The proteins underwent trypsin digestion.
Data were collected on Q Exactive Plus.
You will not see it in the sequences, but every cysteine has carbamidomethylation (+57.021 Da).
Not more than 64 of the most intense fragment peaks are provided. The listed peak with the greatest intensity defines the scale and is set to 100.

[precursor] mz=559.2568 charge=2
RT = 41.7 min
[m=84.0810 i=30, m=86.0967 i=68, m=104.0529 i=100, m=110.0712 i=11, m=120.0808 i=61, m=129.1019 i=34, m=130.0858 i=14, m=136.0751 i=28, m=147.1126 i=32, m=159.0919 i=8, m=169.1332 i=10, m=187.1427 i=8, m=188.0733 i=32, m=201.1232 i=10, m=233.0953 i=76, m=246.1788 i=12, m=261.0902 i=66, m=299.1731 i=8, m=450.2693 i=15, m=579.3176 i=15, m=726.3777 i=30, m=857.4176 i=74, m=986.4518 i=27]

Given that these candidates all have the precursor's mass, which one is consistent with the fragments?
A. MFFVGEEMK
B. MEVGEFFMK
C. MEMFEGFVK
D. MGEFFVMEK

C.

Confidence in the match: high
Ions assigned:
m/z 84.0810: imm. K-NH3
m/z 104.0529: imm. M
m/z 120.0808: imm. F
m/z 129.1019: y1-H2O
m/z 130.0858: y1-NH3
m/z 147.1126: y1
m/z 233.0953: a2
m/z 246.1788: y2
m/z 261.0902: b2
m/z 450.2693: y4
m/z 579.3176: y5
m/z 726.3777: y6
m/z 857.4176: y7
m/z 986.4518: y8